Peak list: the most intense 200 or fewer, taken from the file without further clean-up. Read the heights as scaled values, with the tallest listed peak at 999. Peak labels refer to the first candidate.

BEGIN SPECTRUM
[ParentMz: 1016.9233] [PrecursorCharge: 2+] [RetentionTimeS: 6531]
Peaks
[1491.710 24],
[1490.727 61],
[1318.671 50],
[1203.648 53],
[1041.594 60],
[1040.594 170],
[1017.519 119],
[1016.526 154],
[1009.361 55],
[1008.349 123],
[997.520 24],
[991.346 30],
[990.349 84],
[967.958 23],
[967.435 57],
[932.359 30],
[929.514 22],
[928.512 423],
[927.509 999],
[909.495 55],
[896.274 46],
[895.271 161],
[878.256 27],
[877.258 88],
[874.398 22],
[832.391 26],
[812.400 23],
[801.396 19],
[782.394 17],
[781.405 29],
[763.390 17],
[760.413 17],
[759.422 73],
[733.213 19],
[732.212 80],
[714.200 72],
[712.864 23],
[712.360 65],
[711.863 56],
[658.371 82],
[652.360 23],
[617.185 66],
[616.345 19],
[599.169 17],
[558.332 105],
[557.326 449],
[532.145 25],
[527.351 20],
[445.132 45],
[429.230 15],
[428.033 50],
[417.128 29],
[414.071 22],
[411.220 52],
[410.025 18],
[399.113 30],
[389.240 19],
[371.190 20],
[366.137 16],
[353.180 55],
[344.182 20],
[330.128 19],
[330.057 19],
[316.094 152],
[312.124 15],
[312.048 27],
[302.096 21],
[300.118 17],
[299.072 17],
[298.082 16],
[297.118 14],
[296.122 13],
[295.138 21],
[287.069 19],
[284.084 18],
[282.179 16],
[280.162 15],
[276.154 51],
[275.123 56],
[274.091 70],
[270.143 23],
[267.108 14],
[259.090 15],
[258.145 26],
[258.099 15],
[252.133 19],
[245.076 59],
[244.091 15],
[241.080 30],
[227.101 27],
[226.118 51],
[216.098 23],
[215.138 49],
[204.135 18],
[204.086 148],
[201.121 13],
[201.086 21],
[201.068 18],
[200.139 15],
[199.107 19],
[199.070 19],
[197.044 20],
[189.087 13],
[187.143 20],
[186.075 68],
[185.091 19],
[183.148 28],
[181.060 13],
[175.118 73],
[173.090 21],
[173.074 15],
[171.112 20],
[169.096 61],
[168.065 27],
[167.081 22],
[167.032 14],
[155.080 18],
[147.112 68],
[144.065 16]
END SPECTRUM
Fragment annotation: y1 +K at 147.112, y2 +E at 276.154, y3 +L at 389.240, y5 +PA at 557.326, y6 +T at 658.371, y7 +T at 759.422, y9 +PA at 927.509, y10 +L at 1040.594, y11 +Y at 1203.648, y12 +D at 1318.671, y14 +GD at 1490.727, b3 +S(+79.97)MD at 414.071, y2-18 at 258.145, y9-18 at 909.495, b2-98 at 201.068, b3-98 at 316.094, b4-98 at 445.132, b6-98 at 617.185, b7-98 at 732.212, b8-98 at 895.271, b9-98 at 1008.349, int AT-18 at 155.080, int PA at 169.096, int TP-28 at 171.112, int AT at 173.090, int TP at 199.107, int DE at 245.076, int PAT-18 at 252.133, int PAT at 270.143, int LPA at 282.179, int DEG-18 at 284.084, int DEG at 302.096, int PATT at 371.190, int PALE at 411.220, y5+i at 558.332, b7-98+i at 733.213, b8-98+i at 896.274, y9+i at 928.512, y9+2i at 929.514, b9-98+i at 1009.361, y10+i at 1041.594
Assignment: S(+79.97)MDEGDDYLPATTPALEK - 99%
Formula: C83H130N19O36PS
Theoretical neutral mass: 2031.8384 Da
Mass error: -3.1 ppm
Explained intensity: 61%
Precursor neutral mass: 2031.832 Da
Order taken from the database: S1-D3, G5-D6, P10-A11, P14-A15

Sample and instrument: The study's record names Macaca mulatta and Rattus norvegicus. Experimental condition: material: dorsolateral prefrontal cortex; time: 28.6 years of age; age group: aged; extract: heat-stable fraction, TiO2 phosphopeptide enrichment. The peptides result from digestion with trypsin. Source instrument: Q Exactive.